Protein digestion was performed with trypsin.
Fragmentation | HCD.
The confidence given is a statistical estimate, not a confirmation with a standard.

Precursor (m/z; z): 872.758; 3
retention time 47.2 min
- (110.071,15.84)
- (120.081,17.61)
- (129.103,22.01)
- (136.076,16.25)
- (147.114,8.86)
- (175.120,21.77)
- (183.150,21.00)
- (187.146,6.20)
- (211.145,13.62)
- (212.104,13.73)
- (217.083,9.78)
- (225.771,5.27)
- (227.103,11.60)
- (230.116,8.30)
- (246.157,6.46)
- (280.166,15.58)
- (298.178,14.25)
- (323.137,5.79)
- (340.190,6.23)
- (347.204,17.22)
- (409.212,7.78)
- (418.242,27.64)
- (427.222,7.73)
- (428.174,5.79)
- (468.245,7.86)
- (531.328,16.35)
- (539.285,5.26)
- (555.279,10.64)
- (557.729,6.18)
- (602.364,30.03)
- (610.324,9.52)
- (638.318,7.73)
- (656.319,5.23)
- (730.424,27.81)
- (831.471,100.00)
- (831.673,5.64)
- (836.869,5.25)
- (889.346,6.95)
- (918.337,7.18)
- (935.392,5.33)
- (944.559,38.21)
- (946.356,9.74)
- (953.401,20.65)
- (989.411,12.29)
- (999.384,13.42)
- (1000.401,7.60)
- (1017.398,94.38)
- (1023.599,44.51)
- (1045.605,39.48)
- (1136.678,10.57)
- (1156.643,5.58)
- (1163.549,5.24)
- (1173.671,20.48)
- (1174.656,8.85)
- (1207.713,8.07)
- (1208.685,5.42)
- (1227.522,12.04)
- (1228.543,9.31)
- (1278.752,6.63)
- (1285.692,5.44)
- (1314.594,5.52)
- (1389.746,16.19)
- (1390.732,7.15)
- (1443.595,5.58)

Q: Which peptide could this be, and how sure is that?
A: {"VSSHTM[Oxidation]DDGAPLSEQTITQALATAR": 0.99}

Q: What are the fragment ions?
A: [(110.071, "imm(H)"), (175.120, "y1"), (183.150, "PL-28 internal"), (211.145, "PL internal"), (212.104, "QT-18 internal"), (217.083, "SE internal"), (230.116, "QT internal"), (246.157, "y2"), (280.166, "PLS-18 internal"), (298.178, "PLS internal"), (347.204, "y3"), (418.242, "y4"), (427.222, "PLSE internal"), (531.328, "y5"), (555.279, "PLSEQ internal"), (557.729, "b11^2+"), (602.364, "y6"), (730.424, "y7"), (831.471, "y8"), (836.869, "b16^2+"), (889.346, "b8"), (944.559, "y9"), (946.356, "b9"), (953.401, "b10-64"), (999.384, "b10-18"), (1017.398, "b10"), (1045.605, "y10"), (1156.643, "y11-17"), (1163.549, "y22-17^2+"), (1173.671, "y11"), (1227.522, "b12"), (1285.692, "y12-17"), (1389.746, "y13"), (1443.595, "b14")]

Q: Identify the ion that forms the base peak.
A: At m/z 831.471 the ion is y8, which denotes the last 8 residues (TQALATAR), charge 1+.

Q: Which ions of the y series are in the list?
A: y1, y2, y3, y4, y5, y6, y7, y8, y9, y10, y11 and y13.

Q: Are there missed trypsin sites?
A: It has none.

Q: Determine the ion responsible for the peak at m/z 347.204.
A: m/z 347.204 is y3: the last 3 residues (TAR), charge 1+.